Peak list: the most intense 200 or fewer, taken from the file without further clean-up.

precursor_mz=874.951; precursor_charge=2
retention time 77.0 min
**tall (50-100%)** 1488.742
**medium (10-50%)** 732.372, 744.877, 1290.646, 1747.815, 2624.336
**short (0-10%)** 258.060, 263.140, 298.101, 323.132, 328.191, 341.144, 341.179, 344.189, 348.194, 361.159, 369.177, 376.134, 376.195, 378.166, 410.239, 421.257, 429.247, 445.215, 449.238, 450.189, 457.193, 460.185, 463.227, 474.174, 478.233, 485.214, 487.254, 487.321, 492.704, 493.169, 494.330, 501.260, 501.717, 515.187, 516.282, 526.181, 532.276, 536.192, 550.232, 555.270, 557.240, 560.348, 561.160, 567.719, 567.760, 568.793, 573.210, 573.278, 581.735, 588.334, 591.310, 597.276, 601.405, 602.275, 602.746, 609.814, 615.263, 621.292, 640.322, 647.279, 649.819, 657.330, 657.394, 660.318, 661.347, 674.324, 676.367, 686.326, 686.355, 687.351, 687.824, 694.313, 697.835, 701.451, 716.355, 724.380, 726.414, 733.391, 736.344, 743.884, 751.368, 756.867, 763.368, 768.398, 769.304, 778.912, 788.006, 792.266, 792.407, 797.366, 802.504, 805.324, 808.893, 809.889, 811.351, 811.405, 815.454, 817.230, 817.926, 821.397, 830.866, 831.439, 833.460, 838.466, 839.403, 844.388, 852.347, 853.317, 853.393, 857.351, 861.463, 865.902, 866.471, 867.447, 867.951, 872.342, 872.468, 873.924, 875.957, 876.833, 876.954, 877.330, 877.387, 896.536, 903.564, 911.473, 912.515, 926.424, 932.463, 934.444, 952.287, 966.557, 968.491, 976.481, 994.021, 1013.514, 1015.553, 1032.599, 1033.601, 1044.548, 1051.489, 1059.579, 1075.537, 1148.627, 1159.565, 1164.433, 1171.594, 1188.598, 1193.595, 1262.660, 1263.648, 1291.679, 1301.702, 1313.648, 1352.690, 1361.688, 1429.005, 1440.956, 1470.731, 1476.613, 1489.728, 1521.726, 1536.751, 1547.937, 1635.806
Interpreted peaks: y4 487.321, y6 701.451, y7 802.504, y8 903.564, y9 1032.599, y11 1262.660, y13 1488.742, y13 2+ 744.877, y14 1635.806, b4 487.254, b5 602.275, y9-NH3 1015.553, y12-NH3 2+ 687.824, y13-H2O 1470.731, y14-NH3 2+ 809.889, y9 iso1 1033.601
Call: LFPEDDETTTILNIK
P(correct): 0.99
Elemental formula: C78H125N17O28; Backbone bonds with an ion: 9 of 14; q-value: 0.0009; Measured neutral mass: 1747.887 Da

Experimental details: The digesting enzyme was trypsin. These spectra were measured on timsTOF Pro.